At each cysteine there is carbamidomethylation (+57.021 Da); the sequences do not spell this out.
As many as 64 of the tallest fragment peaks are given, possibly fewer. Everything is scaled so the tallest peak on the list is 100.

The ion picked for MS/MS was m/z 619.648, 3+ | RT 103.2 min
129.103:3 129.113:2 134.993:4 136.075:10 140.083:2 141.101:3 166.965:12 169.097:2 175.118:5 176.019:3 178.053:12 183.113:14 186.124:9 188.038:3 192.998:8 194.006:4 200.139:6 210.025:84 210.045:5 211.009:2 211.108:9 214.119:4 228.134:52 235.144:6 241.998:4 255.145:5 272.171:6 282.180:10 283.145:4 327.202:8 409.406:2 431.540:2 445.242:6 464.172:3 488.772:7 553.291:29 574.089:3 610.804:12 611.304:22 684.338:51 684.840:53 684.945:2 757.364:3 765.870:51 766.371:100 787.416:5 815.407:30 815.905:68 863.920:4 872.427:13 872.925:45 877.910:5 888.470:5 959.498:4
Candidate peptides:
#1 INVYFDEATGGRYVPR (prob. 0.99)
PTMs: none | Molecular formula: C84H125N23O25 | Monoisotopic mass: 1855.9217 Da | Cleavages seen: 10 of 15 | Stretches of unproven order: A8-Y13
Peak identities:
mz,ion
175.12,y1
272.17,y2
186.12,y3^2
488.77,y9^2
553.29,y10^2
610.80,y11^2
684.34,y12^2
765.87,y13^2
815.41,y14^2
872.43,y15^2
228.13,b2
327.20,b3
255.15,y2-NH3
787.42,y7-NH3
888.47,y8-NH3
959.50,y9-NH3
757.36,y13-NH3^2
863.92,y15-NH3^2
211.11,b2-NH3
200.14,a2
129.11,imm. R
136.08,imm. Y
684.84,y12^2 13C

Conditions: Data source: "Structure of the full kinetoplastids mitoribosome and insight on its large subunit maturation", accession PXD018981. The study covers Leishmania tarentolae and Trypanosoma cruzi cruzi. The sample was digested using trypsin. Note that the instrument was Q Exactive.